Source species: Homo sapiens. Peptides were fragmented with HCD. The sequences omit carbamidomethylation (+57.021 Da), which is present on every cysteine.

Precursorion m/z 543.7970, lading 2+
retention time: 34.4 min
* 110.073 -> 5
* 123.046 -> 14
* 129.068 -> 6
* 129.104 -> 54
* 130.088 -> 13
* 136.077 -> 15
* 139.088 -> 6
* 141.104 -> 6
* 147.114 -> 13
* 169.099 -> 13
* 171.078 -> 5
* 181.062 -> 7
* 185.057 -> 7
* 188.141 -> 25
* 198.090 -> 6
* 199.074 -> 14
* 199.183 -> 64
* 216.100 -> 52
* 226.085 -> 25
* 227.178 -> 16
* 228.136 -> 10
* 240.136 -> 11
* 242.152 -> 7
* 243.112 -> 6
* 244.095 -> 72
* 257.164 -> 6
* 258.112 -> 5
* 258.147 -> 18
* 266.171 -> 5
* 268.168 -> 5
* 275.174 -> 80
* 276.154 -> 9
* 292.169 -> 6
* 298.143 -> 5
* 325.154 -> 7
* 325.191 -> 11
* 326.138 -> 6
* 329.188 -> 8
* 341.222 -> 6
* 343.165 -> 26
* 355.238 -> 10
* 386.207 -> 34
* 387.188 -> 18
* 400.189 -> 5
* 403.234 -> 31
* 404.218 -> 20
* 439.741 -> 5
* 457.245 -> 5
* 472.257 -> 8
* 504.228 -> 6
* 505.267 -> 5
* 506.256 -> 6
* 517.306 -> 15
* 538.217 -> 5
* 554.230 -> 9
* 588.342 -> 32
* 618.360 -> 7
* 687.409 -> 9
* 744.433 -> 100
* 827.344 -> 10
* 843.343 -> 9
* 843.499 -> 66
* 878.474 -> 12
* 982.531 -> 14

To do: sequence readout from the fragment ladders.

A precursor at m/z 543.7970 with charge 2+ means a neutral mass of 1085.579 Da.

From a start of water plus a proton (19.018), the y ions read from the C-terminal end:
y1 147.114: +128.096 = K
y3 404.218: +257.104 = a mass that would fit A + W, or E + Q
y4 517.306: +113.088 = L/I
y5 588.342: +71.036 = A
y6 687.409: +99.067 = V
y7 744.433: +57.024 = G
y8 843.499: +99.066 = V
From the final y ion to the whole peptide (MH+): 243.09 = a mass that would fit D + Q, or E + N, or G + W

Start at 1.007 (a proton) and follow the b series from the N-terminus:
b2 244.095: +243.088 = a mass that would fit D + Q, or E + N, or G + W
b3 343.165: +99.070 = V
b4 400.189: +57.024 = G

The steps fix [243.088 Da]VGVAL[257.104 Da]K, where a mass stands for residues that they leave open. Mass does not tell L from I, so L stands for either.

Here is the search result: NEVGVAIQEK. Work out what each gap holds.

- NE: calculated 243.086, observed 243.088
- QE: calculated 257.101, observed 257.104
The whole peptide comes to 1085.572 Da, against 1085.579 measured.

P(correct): 99%
Peak identities:
129.104: y1-H2O
130.088: y1-NH3
147.114: y1
216.100: a2
226.085: b2-H2O
228.136: internal GVA
242.152: internal IQ
244.095: b2
258.112: internal QE
258.147: y2-H2O
325.154: b3-H2O
326.138: b3-NH3
341.222: internal GVAI
343.165: b3
386.207: y3-H2O
387.188: y3-NH3
400.189: b4
404.218: y3
517.306: y4
588.342: y5
687.409: y6
744.433: y7
843.499: y8